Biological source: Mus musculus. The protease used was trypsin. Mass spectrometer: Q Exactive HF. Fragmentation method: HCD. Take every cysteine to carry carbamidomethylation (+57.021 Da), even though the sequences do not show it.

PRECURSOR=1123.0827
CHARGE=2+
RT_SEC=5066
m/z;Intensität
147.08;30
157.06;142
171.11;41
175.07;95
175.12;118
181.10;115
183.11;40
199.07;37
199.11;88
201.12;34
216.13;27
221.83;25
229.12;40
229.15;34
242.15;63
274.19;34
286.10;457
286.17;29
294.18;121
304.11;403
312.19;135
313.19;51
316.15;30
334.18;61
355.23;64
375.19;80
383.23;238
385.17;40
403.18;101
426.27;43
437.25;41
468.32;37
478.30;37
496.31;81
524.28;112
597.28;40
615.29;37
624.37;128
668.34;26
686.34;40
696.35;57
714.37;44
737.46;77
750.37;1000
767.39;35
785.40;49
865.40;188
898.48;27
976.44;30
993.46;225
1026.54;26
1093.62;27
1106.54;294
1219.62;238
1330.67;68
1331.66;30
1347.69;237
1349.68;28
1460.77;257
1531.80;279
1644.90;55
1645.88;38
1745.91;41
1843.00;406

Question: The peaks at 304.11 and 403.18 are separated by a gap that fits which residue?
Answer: The observed gap, 99.07, agrees with the residue mass of valine (V), 99.07.

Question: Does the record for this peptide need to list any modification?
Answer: Negative.

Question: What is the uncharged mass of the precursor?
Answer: In daltons, 2244.151, from (m/z − 1.00728) × 2.

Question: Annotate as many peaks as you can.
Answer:
ion	m/z
y1	175.12
y2	274.19
y3	437.25
y4	524.28
y6	750.37
y7	865.40
y8	993.46
y9	1106.54
y10	1219.62
y11	1347.69
y12	1460.77
y13	1531.80
y16	1843.00
b2	175.07
b3	304.11
b4	403.18
b7	714.37
b8	785.40
b9	898.48
b10	1026.54
y8-NH3	976.44
b2-H2O	157.06
b3-H2O	286.10
b4-H2O	385.17
b7-H2O	696.35
b8-H2O	767.39
a2	147.08
a4	375.19
internal PT-CO	171.11
internal PT-H2O	181.10
internal PT	199.11
internal EV-CO	201.12
internal EV	229.12
internal LQ	242.15
internal TLA	286.17
internal PTL-H2O	294.18
internal PTL	312.19
internal ALQ	313.19
internal SEV	316.15
internal LQL	355.23
internal PTLA	383.23
internal LALQ	426.27
internal LQLL	468.32
internal PTLAL	496.31
internal PTLALQ	624.37

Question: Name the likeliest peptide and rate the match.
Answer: SSEVPTLALQLLQDPESYVR 0.99

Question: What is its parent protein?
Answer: Integrator complex assembly factor BRAT1 (Brat1, Q8C3R1), residues 543 to 562.

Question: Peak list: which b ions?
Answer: b2, b3, b4, b7, b8, b9 and b10.